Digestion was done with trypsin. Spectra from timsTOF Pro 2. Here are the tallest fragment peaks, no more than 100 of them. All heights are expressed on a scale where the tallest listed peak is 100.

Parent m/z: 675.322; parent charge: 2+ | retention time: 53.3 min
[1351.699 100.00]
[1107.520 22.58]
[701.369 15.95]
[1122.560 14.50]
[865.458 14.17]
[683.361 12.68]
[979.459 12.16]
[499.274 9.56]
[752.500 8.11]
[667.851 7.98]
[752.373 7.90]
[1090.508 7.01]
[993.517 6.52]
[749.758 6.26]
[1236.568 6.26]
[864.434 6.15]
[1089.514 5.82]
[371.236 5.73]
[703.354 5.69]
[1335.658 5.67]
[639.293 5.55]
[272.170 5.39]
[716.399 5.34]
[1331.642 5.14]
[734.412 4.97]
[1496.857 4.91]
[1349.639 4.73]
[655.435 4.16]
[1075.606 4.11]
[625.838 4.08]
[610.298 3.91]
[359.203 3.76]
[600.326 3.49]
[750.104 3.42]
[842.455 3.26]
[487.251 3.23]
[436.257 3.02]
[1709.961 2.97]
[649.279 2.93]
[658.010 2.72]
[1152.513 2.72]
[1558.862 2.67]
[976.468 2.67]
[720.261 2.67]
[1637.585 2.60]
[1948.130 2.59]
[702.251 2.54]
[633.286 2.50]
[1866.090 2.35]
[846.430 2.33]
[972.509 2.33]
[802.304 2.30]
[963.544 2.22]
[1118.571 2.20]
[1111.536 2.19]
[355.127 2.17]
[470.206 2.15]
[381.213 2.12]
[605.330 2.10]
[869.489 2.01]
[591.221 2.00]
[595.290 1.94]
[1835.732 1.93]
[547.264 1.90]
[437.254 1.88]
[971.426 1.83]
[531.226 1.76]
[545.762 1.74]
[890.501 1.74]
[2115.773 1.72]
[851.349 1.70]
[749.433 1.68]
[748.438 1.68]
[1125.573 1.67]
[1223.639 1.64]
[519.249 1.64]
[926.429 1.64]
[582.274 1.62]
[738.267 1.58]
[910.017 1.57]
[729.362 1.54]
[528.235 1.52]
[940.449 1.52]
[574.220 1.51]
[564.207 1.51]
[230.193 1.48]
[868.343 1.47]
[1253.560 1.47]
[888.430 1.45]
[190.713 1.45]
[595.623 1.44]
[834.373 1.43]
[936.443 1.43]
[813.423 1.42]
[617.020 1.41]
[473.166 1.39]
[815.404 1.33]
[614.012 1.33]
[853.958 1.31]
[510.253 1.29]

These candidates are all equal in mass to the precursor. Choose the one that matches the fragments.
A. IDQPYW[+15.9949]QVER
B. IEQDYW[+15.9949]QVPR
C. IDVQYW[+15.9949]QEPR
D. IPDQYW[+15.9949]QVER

Candidate B: IEQDYW[+15.9949]QVPR. b and y ions that find a matching peak: 1 for A, 9 for B, 2 for C and 1 for D.

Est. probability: 0.90
Fragment matches: 272.170 (y2) | 371.236 (y3) | 649.279 (b5) | 701.369 (y5) | 851.349 (b6) | 864.434 (y6) | 979.459 (y7) | 1089.514 (y8-H2O) | 1090.508 (y8-NH3) | 1107.520 (y8) | 1236.568 (y9) | 1349.639 (p)